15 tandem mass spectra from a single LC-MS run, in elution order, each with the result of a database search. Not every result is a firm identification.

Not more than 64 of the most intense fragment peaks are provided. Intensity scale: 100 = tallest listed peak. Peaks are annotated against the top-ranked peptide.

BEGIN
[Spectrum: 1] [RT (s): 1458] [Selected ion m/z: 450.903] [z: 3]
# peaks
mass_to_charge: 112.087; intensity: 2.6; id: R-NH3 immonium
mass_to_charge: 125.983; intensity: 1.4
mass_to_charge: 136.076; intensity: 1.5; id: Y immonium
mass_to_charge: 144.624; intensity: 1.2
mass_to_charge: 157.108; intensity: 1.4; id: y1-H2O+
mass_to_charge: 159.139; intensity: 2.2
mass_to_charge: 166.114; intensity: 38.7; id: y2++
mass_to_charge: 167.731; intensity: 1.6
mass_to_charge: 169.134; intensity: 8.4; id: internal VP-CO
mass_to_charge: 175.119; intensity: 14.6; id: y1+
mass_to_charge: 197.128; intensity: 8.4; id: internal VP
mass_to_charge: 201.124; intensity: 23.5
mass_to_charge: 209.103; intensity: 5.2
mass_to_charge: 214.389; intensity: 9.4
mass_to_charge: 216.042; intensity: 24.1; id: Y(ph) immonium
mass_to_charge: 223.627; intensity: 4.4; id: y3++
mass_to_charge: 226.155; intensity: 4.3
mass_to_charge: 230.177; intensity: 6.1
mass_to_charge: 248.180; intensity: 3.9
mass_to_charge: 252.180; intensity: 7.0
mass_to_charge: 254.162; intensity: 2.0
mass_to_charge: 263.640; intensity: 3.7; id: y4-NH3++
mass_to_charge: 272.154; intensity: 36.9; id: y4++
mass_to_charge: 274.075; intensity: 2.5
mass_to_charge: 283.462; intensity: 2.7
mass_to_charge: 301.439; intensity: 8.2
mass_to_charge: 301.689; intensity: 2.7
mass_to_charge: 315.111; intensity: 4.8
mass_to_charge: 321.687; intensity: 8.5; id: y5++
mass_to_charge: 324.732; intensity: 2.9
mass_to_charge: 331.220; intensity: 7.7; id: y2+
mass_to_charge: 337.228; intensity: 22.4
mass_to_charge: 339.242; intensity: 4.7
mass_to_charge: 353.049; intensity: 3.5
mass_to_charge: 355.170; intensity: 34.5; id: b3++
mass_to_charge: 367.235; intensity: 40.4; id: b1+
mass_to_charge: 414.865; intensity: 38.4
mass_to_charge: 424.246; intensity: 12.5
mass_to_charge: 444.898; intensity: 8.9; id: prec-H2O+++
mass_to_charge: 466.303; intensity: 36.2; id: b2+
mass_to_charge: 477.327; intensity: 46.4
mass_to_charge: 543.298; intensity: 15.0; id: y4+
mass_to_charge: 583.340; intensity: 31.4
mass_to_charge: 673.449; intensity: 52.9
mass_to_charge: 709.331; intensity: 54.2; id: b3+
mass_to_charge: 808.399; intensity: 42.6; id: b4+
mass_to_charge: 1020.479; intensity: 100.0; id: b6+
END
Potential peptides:
- (tmt)-HVY(ph)VPDRR [0.99]
Calculated mass: 1349.6808 Da
Order not shown by the fragments: none

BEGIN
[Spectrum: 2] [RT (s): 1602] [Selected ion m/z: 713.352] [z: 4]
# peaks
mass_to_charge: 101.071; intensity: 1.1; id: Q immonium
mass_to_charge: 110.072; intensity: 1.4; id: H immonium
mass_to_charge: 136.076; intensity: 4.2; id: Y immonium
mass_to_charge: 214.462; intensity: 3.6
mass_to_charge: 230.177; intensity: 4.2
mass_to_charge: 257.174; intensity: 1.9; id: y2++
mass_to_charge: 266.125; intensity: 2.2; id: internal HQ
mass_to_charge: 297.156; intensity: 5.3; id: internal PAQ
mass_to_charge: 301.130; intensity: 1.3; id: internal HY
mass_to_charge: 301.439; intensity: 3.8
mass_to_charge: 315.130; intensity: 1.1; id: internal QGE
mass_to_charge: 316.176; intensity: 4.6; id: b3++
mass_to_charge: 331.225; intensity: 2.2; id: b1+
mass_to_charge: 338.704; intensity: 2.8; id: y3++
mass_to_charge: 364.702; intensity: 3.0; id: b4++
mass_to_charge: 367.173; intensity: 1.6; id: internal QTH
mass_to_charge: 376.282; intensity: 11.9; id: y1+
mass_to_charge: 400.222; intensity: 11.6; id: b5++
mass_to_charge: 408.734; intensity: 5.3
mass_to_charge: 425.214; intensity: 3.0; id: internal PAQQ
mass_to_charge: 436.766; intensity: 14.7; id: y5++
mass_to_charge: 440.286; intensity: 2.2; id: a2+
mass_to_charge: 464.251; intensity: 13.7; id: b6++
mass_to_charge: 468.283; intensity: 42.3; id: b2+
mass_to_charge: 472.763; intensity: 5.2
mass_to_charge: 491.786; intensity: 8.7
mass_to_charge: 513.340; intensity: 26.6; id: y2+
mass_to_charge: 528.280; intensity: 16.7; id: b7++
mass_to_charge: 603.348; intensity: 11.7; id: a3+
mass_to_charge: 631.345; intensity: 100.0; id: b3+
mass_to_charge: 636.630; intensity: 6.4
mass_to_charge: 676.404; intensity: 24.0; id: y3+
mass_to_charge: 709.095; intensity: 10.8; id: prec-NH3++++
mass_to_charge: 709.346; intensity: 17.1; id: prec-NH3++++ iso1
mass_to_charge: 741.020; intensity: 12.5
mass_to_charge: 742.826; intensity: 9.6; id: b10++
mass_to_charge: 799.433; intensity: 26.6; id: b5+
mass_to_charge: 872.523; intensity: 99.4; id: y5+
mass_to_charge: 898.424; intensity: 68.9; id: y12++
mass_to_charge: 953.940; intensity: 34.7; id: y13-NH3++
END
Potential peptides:
- (tmt)-THYPAQQGEY(ph)QTHQPVYHK(tmt) [0.98]
Calculated mass: 2849.3692 Da
Order not shown by the fragments: G8-Y10, Q11-Q14, P15-V16

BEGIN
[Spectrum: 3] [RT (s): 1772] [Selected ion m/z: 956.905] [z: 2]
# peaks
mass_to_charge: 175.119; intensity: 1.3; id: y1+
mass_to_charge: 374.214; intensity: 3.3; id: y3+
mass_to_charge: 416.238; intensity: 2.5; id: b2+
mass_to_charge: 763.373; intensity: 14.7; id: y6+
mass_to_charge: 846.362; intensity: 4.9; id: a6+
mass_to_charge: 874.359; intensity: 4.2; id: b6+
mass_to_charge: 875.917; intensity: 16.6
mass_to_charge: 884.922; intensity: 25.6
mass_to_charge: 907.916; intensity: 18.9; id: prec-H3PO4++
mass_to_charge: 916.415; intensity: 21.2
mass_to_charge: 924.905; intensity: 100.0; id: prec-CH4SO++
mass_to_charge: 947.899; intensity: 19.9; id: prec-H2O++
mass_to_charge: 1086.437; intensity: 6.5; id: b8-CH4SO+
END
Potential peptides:
- (tmt)-GESAGY(ph)M(ox)EPYEAQR [0.80]
- (tmt)-GES(ph)AGYM(ox)EPYEAQR [0.10]

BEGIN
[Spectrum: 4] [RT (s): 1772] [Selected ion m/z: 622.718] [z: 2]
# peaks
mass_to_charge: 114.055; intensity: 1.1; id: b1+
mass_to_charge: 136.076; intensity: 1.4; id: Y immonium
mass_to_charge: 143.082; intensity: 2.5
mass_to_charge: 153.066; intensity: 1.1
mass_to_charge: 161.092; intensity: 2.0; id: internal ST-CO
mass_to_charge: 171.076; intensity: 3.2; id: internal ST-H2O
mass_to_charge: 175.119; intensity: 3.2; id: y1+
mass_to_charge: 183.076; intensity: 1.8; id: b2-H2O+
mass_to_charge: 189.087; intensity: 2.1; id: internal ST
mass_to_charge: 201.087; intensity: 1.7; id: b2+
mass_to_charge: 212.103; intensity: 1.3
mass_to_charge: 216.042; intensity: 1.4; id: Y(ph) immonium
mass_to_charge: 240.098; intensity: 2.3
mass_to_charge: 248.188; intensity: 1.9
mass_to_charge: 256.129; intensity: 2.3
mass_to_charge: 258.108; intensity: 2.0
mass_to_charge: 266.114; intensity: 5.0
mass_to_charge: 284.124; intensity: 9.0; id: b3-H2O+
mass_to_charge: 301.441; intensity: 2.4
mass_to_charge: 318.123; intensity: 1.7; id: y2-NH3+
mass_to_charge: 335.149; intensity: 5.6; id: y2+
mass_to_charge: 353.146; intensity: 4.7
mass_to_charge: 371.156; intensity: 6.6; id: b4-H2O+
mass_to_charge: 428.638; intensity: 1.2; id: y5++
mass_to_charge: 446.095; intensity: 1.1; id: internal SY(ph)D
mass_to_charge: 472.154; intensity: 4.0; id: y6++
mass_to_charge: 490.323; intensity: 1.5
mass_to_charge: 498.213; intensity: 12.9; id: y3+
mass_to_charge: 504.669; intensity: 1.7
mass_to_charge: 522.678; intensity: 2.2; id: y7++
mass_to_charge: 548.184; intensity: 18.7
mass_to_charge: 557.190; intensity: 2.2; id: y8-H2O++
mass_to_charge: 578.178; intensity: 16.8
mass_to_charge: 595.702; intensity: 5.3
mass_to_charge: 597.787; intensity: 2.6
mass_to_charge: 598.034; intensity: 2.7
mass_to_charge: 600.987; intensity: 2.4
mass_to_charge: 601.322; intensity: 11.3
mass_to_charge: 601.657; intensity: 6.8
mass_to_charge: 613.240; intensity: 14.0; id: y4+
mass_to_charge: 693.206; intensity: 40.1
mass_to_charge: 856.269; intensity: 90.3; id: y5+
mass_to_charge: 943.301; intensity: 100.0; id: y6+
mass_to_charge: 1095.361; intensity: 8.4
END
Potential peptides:
- (ac)-ASTSY(ph)DYC(cam)R [0.50]
- (ac)-ASTSYDY(ph)C(cam)R [0.45]

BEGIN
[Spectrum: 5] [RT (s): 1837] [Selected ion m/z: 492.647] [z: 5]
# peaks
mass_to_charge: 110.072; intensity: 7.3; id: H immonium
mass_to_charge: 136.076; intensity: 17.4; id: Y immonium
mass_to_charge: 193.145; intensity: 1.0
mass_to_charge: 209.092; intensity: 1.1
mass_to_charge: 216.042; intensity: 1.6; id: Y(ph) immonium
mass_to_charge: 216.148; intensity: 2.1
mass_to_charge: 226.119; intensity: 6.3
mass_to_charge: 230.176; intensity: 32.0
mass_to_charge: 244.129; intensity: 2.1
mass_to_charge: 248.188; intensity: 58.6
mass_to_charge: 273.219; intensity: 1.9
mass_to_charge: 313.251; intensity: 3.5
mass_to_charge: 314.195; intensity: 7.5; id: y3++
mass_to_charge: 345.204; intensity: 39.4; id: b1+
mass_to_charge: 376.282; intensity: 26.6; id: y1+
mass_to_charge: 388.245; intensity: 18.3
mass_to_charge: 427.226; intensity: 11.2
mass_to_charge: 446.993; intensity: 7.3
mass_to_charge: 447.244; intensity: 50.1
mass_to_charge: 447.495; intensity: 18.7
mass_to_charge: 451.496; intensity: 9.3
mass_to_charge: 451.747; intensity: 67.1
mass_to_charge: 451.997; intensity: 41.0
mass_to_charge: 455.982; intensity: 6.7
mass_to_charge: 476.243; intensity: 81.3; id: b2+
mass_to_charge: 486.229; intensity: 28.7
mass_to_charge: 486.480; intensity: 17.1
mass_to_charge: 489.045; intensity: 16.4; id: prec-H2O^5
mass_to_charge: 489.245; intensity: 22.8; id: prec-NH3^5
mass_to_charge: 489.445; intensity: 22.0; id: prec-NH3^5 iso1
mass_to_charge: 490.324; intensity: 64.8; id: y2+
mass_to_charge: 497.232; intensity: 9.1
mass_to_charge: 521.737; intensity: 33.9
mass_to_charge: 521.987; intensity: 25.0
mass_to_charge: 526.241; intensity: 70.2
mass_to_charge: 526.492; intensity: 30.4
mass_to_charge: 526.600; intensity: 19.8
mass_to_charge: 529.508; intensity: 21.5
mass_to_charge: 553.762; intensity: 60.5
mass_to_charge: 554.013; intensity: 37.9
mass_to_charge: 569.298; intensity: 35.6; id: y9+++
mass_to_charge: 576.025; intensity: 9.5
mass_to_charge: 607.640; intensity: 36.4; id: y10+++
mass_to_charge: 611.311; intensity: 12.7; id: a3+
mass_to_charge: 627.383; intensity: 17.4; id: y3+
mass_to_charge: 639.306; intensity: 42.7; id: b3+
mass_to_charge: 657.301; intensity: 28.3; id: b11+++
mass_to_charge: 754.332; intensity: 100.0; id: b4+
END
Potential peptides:
- (tmt)-DMYDK(tmt)EYY(ph)SVHNK(tmt) [0.55]
- (tmt)-DMYDK(tmt)EY(ph)YSVHNK(tmt) [0.40]
- (tmt)-DMYDK(tmt)EYYS(ph)VHNK(tmt) [0.05]

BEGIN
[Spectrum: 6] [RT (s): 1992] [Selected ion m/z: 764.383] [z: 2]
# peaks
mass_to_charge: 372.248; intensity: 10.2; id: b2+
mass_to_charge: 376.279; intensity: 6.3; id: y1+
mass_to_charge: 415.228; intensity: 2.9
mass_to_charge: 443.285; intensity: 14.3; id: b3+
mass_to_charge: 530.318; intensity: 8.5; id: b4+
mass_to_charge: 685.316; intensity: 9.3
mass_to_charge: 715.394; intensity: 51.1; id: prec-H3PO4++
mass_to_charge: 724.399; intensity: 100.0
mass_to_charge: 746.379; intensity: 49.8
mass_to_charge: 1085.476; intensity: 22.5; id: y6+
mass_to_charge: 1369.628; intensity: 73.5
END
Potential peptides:
- (tmt)-AAASTDY(ph)YK(tmt) [0.65]
- (tmt)-AAASTDYY(ph)K(tmt) [0.30]

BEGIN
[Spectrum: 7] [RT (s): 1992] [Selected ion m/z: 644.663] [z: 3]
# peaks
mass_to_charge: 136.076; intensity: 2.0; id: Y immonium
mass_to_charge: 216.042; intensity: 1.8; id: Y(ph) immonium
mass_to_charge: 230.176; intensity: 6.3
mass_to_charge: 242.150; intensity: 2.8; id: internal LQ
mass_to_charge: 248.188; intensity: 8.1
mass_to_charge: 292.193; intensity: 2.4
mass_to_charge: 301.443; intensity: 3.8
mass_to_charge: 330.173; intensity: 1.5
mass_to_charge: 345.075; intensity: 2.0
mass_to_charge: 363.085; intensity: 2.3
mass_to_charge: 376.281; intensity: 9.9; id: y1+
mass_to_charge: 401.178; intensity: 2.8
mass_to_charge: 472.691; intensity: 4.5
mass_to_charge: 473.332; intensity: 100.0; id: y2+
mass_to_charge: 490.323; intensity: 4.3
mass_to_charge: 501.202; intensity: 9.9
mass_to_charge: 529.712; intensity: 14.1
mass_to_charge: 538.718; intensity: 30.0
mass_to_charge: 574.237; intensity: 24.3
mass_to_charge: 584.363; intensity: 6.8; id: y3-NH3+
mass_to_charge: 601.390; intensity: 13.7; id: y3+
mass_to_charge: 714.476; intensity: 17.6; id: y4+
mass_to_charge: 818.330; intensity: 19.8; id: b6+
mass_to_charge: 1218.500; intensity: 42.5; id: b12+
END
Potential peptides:
- (tmt)-GSSGGY(ph)GSGGAALQPK(tmt) [0.90]
Calculated mass: 1930.9556 Da
Order not shown by the fragments: G1-Y6, G7-A12

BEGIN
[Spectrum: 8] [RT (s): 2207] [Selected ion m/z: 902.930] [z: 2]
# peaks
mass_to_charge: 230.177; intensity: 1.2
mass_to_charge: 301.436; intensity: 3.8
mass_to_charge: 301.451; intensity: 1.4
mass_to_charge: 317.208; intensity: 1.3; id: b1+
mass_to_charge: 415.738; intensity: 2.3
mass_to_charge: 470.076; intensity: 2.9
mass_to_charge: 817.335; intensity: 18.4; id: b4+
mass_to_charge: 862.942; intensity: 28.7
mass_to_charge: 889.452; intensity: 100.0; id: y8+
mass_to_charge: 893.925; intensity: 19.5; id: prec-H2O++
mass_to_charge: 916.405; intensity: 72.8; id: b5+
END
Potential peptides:
- (tmt)-SY(ph)EQVPPQGFTSR [0.90]
Calculated mass: 1803.8396 Da
Order not shown by the fragments: Y2-Q4, P6-R13

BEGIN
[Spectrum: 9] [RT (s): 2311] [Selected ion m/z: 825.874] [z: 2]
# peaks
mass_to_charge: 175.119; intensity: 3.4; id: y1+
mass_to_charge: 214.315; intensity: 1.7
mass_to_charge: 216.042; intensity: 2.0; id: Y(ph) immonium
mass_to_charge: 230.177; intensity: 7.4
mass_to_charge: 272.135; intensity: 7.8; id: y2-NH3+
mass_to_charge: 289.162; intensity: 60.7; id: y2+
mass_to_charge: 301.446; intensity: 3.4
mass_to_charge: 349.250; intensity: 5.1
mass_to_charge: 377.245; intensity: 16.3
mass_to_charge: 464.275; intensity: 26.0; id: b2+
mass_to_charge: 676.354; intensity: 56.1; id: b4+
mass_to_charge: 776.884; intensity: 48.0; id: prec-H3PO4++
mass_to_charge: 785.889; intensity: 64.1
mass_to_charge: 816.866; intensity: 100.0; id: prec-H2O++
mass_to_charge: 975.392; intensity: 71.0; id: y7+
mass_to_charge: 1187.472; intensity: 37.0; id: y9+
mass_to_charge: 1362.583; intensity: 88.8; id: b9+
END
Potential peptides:
- (tmt)-FSPDSQY(ph)IDNR [0.99]
Calculated mass: 1649.7290 Da
Order not shown by the fragments: F1-S2, P3-D4, S5-D9

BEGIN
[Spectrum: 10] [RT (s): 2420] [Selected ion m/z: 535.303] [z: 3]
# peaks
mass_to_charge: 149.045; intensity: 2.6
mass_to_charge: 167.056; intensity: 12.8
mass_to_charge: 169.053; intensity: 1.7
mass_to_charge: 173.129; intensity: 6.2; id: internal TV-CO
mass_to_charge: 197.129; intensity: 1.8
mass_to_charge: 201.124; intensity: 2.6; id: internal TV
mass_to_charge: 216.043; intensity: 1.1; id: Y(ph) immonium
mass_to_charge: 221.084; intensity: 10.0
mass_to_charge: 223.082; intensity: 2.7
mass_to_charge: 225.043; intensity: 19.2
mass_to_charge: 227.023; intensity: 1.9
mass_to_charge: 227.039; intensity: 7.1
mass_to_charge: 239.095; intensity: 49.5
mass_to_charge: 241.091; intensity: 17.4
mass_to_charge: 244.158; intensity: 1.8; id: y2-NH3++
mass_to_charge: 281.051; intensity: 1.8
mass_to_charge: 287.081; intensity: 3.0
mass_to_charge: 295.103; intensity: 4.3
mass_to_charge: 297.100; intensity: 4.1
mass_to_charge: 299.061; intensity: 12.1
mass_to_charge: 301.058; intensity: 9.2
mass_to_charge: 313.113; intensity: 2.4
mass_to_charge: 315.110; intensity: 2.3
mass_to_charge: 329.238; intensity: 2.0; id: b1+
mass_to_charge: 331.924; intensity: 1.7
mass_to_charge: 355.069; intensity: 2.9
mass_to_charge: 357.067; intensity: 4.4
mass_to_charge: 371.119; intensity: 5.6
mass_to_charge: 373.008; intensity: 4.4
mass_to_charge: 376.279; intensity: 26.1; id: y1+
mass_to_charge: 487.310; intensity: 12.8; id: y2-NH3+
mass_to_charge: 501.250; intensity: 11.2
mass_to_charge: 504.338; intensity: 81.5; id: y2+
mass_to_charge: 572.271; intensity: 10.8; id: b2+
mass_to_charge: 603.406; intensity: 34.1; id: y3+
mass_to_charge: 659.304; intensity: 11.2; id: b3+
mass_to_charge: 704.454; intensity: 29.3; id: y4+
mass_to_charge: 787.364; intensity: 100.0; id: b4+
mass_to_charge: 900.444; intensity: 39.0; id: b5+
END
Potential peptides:
- (tmt)-VY(ph)SQITVQK(tmt) [0.99]
Calculated mass: 1602.8788 Da
Order not shown by the fragments: none

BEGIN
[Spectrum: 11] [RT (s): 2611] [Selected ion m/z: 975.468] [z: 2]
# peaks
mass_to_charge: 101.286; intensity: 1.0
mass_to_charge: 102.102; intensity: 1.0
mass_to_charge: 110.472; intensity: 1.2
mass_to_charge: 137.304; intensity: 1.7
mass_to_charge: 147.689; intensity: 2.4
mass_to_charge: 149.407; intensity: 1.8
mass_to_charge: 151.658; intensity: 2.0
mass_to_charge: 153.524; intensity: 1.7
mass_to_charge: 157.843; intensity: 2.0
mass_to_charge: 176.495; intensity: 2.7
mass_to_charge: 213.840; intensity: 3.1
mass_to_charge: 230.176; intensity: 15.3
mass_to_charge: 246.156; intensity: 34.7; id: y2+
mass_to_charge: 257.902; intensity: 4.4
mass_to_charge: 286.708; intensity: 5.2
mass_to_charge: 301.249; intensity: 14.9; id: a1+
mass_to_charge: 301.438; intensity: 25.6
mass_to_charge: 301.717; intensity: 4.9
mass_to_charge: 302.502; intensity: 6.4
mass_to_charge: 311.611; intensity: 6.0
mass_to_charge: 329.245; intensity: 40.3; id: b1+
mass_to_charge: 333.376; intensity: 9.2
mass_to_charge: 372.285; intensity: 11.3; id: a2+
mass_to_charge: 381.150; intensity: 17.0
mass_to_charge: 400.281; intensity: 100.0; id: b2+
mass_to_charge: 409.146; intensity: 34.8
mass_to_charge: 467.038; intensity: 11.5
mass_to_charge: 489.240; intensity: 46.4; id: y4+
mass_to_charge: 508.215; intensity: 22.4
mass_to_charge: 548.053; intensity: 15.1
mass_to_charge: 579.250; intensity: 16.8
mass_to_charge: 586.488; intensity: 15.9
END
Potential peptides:
- (tmt)-VAPGY(ph)YTLTADQDAR [0.50]
- (tmt)-VAPGYY(ph)TLTADQDAR [0.35]

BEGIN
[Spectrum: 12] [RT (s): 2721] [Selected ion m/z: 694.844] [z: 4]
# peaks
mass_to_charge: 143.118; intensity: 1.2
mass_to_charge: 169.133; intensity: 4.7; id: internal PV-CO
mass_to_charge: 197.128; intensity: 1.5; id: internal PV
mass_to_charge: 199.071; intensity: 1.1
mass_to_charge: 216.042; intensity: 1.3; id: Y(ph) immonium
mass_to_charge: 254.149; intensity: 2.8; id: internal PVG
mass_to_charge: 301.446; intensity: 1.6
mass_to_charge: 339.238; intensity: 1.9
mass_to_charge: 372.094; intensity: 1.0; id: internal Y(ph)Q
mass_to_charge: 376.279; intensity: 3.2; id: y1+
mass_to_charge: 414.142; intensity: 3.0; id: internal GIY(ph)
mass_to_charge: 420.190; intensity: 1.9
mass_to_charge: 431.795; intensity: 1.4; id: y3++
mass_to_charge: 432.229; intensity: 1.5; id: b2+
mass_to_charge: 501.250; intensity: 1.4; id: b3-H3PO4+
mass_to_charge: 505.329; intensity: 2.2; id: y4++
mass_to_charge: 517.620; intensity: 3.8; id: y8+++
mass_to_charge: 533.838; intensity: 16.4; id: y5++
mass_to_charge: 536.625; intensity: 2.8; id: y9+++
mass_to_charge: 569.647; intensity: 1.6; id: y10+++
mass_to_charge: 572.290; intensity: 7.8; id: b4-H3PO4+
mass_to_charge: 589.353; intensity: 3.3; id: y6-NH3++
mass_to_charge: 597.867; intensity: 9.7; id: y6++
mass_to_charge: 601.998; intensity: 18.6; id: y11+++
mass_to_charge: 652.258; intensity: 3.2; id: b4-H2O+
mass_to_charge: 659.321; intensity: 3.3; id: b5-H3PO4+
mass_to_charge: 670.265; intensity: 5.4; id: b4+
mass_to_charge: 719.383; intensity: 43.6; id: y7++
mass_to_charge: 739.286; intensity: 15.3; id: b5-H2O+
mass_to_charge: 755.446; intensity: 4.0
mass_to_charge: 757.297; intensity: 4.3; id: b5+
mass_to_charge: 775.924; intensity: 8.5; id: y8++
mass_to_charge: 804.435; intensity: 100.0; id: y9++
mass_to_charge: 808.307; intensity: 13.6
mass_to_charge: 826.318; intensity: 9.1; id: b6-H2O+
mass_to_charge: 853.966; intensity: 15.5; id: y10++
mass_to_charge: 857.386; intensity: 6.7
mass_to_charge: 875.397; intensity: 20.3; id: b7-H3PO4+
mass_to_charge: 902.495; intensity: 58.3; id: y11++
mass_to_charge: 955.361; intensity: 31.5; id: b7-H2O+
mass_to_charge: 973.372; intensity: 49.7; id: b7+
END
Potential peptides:
- (tmt)-SDS(ph)ASSEPVGIY(ph)QGFEK(tmt)K(tmt) [0.85]
- (tmt)-S(ph)DSASSEPVGIY(ph)QGFEK(tmt)K(tmt) [0.10]
Calculated mass: 2775.3378 Da
Order not shown by the fragments: S1-D2, S3-A4, S6-E7, E16-K17

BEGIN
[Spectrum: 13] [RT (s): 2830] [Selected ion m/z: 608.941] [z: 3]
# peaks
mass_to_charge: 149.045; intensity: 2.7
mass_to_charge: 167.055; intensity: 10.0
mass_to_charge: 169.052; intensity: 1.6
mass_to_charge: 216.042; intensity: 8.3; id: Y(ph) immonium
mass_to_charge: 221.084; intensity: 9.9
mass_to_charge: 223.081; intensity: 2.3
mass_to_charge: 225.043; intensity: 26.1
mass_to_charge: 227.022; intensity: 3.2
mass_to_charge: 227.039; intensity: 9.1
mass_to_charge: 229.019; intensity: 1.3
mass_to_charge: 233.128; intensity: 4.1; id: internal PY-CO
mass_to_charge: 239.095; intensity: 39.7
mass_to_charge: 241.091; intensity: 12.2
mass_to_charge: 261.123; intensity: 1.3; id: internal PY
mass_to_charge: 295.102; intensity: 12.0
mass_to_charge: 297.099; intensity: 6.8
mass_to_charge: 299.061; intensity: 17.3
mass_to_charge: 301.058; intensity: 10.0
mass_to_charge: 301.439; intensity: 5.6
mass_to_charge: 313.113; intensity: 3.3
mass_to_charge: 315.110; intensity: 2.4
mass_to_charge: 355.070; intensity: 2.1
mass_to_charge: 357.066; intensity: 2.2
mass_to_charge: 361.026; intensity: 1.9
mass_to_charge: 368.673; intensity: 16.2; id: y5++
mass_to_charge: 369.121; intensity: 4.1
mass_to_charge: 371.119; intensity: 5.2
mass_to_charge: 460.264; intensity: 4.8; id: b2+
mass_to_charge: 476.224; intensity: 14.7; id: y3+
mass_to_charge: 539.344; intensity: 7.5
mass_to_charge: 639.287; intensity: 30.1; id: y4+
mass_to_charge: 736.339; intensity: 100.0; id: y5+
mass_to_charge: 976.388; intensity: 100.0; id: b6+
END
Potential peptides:
- (tmt)-TEGTY(ph)DLPYWDR [0.90]
Calculated mass: 1823.7970 Da
Order not shown by the fragments: T1-E2, G3-D6, W10-R12

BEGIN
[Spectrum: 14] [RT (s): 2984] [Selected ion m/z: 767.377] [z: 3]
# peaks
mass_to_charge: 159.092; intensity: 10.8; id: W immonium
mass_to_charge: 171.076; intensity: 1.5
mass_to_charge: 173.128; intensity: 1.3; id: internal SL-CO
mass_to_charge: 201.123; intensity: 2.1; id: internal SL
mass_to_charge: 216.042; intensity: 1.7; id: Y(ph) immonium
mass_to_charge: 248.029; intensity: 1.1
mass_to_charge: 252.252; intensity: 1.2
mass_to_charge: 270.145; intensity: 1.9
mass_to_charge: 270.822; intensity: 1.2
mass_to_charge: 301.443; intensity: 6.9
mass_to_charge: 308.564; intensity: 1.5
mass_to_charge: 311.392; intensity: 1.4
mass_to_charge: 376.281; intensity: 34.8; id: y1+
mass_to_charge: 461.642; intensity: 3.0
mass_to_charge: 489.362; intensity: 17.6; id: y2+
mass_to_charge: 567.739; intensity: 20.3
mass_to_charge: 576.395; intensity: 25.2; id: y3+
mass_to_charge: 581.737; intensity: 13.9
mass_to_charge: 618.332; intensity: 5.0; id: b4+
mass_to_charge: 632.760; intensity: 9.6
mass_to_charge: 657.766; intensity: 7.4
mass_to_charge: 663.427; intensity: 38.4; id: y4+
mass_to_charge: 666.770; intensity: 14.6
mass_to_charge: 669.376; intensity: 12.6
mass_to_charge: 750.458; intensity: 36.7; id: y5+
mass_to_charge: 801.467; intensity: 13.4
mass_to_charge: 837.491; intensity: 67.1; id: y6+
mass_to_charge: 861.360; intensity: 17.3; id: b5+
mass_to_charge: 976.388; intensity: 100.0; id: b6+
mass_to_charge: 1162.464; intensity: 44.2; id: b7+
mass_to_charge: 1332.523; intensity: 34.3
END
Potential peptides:
- (tmt)-TESAY(ph)DWTSLSSSSIK(tmt) [0.99]
Calculated mass: 2299.1027 Da
Order not shown by the fragments: T1-A4, T8-L10

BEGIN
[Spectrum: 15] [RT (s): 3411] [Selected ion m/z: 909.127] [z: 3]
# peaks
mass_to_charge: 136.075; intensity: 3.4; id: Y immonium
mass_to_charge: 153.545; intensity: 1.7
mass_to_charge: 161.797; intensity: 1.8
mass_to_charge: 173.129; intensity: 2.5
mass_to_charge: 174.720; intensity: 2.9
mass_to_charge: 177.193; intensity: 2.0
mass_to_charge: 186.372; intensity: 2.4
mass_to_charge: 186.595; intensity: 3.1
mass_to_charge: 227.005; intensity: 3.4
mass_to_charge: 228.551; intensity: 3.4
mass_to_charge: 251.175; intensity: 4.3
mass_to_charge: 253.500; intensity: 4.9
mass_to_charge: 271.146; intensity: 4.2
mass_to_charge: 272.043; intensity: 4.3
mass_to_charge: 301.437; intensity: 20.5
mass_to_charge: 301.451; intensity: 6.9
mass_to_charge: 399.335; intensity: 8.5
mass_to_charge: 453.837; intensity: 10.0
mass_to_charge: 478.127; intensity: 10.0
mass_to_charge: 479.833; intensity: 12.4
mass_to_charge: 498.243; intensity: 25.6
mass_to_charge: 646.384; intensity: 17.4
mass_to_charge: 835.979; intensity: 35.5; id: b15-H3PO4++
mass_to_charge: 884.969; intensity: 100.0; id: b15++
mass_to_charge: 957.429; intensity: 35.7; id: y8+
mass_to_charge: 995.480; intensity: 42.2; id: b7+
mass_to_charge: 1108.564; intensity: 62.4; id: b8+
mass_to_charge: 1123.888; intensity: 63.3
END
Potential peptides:
- (tmt)-VS(ph)SQGNLIPARPAPAPPLY(ph)SSLT [0.30]
- (tmt)-VSS(ph)QGNLIPARPAPAPPLY(ph)SSLT [0.25]

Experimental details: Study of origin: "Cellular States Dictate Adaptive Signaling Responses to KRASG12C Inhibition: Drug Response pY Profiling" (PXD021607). Sample organism: Homo sapiens. The study asks how KRAS G12C mutant lung cancer cell lines adapt their signaling after short-term treatment with the covalent KRAS G12C inhibitor ARS-1620. Phosphotyrosine peptides from untreated and treated cell lines were enriched, TMT-multiplexed and profiled to compare signaling between epithelial and mesenchymal subtypes. Cells lysed in denaturing buffer, reduced/alkylated, trypsin digested, desalted; anti-phosphotyrosine (pY-1000) immunoprecipitation, TMT labelling, IMAC enrichment; nanoLC-MS/MS on Q Exactive HF-X with TMT quantification. Recorded for this sample: material: KRAS G12C lung cancer cell lines; genotype: KRAS G12C; extract: phosphotyrosine peptide enrichment (anti-pY-1000 and IMAC). Proteolysis: trypsin.